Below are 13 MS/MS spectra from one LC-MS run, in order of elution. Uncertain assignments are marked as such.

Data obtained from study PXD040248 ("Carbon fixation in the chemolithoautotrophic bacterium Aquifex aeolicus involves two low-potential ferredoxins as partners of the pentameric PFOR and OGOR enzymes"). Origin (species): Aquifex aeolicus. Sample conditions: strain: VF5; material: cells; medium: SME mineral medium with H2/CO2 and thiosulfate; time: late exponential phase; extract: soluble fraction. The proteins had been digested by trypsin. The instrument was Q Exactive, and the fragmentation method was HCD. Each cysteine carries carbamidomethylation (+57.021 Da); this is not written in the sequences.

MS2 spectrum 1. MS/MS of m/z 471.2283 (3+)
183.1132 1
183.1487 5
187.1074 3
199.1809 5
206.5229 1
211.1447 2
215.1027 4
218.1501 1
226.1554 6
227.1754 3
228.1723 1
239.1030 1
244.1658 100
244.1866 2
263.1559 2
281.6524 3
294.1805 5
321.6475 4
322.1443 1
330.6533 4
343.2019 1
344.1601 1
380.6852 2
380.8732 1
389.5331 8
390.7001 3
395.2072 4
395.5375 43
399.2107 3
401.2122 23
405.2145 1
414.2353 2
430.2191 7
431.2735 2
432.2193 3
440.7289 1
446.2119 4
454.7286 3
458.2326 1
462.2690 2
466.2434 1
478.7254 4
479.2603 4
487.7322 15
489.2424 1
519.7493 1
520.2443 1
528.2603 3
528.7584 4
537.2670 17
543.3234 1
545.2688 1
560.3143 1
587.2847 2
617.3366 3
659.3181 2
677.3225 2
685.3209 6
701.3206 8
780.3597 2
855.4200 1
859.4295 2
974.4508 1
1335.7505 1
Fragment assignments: -
Top candidate: none found
Observed mass: 1410.663 Da

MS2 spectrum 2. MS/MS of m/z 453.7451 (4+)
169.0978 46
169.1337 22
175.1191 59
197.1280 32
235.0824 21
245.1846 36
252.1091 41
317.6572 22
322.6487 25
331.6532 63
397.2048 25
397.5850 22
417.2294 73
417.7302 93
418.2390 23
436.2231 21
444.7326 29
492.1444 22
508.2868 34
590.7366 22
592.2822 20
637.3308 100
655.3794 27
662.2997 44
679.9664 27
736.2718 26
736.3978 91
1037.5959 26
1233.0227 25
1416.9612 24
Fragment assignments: -
Top candidate: no reliable match
Observed mass: 1810.951 Da

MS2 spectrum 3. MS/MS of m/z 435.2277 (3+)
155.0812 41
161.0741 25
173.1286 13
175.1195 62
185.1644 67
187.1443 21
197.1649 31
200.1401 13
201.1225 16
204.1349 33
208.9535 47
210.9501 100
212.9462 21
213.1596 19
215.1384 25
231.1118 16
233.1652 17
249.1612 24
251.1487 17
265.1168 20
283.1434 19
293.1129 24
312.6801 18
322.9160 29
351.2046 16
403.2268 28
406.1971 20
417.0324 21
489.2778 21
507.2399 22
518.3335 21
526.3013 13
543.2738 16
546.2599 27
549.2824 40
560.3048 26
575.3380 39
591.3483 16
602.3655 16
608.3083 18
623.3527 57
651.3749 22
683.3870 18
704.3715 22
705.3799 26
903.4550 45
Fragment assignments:
* 175.1195 = y1
* 489.2778 = y4
* 602.3655 = y5
* 903.4550 = y8
* 546.2599 = y10^2
* 213.1596 = b2
* 185.1644 = a2
Top candidate: LVGMGEDIEGKR, probability 0.75; something unlisted, probability 0.25
Observed mass: 1302.661 Da

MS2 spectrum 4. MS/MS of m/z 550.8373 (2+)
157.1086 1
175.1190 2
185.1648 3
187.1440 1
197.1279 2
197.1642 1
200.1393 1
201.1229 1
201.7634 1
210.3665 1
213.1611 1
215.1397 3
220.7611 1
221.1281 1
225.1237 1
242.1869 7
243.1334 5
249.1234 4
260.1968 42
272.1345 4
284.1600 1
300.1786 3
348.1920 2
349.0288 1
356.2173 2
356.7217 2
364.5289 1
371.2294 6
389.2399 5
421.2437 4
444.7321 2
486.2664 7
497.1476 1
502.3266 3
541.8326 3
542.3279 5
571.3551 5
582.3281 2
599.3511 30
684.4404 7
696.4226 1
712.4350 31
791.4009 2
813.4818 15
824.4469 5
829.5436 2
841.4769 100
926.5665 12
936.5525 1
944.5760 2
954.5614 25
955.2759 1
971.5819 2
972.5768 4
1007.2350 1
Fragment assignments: -
Top candidate: not identified
Observed mass: 1099.660 Da

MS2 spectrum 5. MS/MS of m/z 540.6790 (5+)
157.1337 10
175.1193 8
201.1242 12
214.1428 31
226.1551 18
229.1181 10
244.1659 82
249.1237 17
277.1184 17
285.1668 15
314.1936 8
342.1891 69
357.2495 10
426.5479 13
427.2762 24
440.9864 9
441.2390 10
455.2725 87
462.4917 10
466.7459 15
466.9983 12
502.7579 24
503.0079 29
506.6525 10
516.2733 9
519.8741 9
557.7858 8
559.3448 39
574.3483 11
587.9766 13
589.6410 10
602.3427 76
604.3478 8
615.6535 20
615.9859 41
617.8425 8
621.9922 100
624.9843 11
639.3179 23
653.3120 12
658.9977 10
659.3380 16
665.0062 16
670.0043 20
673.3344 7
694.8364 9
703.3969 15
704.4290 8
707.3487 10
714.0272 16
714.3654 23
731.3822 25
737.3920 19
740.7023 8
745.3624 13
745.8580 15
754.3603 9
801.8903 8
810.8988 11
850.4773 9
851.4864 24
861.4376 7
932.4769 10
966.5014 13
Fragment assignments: -
Top candidate: unknown
Observed mass: 2698.359 Da

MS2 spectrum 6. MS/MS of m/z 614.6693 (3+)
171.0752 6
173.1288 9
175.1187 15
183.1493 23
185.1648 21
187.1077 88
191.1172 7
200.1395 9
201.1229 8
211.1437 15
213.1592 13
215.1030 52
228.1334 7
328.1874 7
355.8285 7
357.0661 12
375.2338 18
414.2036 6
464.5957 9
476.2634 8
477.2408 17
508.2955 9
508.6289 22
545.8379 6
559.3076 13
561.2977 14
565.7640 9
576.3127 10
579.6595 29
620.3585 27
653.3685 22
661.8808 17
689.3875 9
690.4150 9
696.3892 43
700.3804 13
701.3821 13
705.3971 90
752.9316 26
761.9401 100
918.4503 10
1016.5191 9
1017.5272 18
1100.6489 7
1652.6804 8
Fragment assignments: -
Top candidate: not identified
Observed mass: 1840.986 Da

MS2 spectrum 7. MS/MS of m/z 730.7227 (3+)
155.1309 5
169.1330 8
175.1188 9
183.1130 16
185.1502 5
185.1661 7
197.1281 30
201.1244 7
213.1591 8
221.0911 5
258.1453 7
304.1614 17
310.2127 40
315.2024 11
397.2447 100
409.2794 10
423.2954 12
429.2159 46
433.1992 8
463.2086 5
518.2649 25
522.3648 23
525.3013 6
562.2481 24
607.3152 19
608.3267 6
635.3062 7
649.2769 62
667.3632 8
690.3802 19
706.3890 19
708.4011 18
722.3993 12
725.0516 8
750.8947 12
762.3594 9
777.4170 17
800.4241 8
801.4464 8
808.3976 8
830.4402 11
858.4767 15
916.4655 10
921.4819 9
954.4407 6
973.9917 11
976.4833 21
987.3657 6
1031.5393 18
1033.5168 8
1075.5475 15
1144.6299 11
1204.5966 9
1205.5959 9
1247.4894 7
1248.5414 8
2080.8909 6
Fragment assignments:
* 976.4833 = y8
* 1075.5475 = y9
* 1204.5966 = y10
* 750.8947 = y13^2
* 800.4241 = y14^2
* 921.4819 = y16^2
* 1031.5393 = y18^2
* 690.3802 = b6
* 858.4767 = b8
* 258.1453 = y2-H2O
* 725.0516 = parent-NH3^3
* 1205.5959 = y10 13C
Top candidate: KGYIEVPAKEVSEEELLEK, probability 0.90
PTMs: none
Monoisotopic mass: 2189.1467 Da
Precursor mass error: -0.2 ppm
Protein: Probable transcriptional regulatory protein aq_1575 (aq_1575, O67517)
Taxon: Aquifex aeolicus
Observed mass: 2189.146 Da
Residues whose order the peaks leave open: G2-Y3, I4-E5, P7-A8, S12-K19

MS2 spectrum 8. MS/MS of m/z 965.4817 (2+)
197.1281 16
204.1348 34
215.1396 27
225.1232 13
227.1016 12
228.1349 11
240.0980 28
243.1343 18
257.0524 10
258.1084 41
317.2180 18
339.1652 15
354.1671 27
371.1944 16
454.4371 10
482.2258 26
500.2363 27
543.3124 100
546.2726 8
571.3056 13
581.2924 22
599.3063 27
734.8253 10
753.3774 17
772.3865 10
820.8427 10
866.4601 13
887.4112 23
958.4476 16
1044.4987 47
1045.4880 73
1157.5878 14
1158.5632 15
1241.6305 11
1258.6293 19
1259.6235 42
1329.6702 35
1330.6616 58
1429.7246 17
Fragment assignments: -
Top candidate: unidentified
Observed mass: 1928.949 Da

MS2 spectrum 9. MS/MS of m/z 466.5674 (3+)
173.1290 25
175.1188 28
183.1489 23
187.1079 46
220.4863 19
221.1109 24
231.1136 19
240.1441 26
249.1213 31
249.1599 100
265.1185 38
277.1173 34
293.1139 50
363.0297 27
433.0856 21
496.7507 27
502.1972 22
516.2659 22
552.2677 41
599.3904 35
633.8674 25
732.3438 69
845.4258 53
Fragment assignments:
* 175.1188 = y1
* 516.2659 = y4
* 732.3438 = y6
* 845.4258 = y7
* 496.7507 = y8^2
* 552.2677 = y9-H2O^2
* 249.1599 = a2
* 249.1213 = int EF-CO
* 265.1185 = int YE-CO
* 277.1173 = int EF
* 293.1139 = int YE
Top candidate: LYEFLSEHFGR, probability 0.90
PTMs: none
Monoisotopic mass: 1396.6776 Da
Precursor mass error: +2.0 ppm
Protein: DUF1122 domain-containing protein (aq_1966, O67778)
Taxon: Aquifex aeolicus
Observed mass: 1396.680 Da
Residues whose order the peaks leave open: L1-E3, S6-E7, H8-G10

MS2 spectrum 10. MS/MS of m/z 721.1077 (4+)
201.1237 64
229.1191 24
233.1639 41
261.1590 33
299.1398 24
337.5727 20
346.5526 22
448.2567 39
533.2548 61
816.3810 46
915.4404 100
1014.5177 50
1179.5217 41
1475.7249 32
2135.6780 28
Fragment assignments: -
Top candidate: no confident match
Observed mass: 2880.402 Da

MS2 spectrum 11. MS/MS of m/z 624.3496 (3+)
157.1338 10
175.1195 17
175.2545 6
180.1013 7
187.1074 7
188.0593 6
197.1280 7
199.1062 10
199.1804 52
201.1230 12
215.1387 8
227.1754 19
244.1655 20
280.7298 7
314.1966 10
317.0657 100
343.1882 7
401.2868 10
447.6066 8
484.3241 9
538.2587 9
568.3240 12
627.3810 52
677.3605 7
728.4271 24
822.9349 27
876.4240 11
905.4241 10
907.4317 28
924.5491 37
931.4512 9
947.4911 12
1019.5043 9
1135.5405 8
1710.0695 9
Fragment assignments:
* 175.1195 = y1
* 401.2868 = y3
* 627.3810 = y5
* 314.1966 = y5^2
* 728.4271 = y6
* 924.5491 = y8
* 822.9349 = y14^2
* 227.1754 = b2
* 947.4911 = b8
* 199.1804 = a2
* 197.1280 = int PV
* 199.1062 = int TP
* 201.1230 = int LS
Top candidate: ILSFDKNEPVTPELIR, probability 0.90
PTMs: none
Monoisotopic mass: 1870.0200 Da
Precursor mass error: +3.7 ppm
Protein: PUA domain-containing protein (aq_2071, O67850)
Taxon: Aquifex aeolicus
Observed mass: 1870.027 Da
Residues whose order the peaks leave open: S3-E8, P9-V10, P12-E13

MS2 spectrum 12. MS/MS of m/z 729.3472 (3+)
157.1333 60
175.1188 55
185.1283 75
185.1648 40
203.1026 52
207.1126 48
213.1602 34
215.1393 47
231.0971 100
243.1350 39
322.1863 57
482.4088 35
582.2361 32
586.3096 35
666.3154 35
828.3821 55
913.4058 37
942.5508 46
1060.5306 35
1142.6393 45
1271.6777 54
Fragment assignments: -
Top candidate: unassigned
Observed mass: 2185.020 Da

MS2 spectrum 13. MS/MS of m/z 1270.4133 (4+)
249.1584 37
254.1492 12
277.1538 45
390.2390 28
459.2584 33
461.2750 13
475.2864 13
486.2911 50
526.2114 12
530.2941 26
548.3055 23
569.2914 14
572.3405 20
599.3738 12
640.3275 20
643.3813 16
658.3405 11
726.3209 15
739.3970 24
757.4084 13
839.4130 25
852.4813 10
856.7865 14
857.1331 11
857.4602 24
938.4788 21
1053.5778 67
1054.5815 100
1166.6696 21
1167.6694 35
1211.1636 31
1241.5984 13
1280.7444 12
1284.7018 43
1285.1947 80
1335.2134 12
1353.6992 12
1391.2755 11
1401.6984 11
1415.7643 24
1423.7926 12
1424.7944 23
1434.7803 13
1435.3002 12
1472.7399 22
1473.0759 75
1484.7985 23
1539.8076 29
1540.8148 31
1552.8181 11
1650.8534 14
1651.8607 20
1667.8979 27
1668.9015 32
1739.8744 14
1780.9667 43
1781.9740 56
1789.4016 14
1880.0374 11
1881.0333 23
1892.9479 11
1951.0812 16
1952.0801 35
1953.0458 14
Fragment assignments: -
Top candidate: no peptide assigned
Observed mass: 5077.624 Da